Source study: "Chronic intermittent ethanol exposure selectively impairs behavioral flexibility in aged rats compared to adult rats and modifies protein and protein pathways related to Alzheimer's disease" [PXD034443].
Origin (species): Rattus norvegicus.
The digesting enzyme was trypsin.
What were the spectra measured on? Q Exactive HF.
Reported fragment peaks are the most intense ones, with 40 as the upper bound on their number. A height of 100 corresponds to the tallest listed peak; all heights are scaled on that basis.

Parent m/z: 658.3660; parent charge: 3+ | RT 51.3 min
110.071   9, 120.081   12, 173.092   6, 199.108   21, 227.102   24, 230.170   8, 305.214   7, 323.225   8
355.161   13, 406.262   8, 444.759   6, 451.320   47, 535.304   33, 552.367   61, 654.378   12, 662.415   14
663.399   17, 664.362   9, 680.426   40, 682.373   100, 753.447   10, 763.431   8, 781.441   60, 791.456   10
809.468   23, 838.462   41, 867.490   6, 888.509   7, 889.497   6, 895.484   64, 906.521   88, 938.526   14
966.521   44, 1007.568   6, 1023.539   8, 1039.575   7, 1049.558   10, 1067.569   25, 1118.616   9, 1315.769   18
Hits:
* (tmtpro)-TEFVGGATPEQTK(tmtpro) (99%)
Theoretical neutral mass: 1972.0763 Da
Bond coverage: 12 of 12
From protein: Autophagy related 2B (Atg2b, F1MAF8)
Organism: Rattus norvegicus
Order taken from the database: none
Fragment ions: 120.081: immonium F; 173.092: internal AT; 199.108: internal TP; 227.102: internal PE; 305.214: tag ion; 355.161: internal PEQ; 406.262: b1; 444.759: y5-H2O++; 451.320: y1; 535.304: b2; 552.367: y2; 654.378: a3; 662.415: y3-H2O; 663.399: y3-NH3; 664.362: b3-H2O; 680.426: y3; 682.373: b3; 753.447: a4; 763.431: b4-H2O; 781.441: b4; 791.456: y4-H2O; 809.468: y4; 838.462: b5; 867.490: a6; 888.509: y5-H2O; 889.497: y5-NH3; 895.484: b6; 906.521: y5; 938.526: a7; 966.521: b7; 1007.568: y6; 1039.575: a8; 1049.558: b8-H2O; 1067.569: b8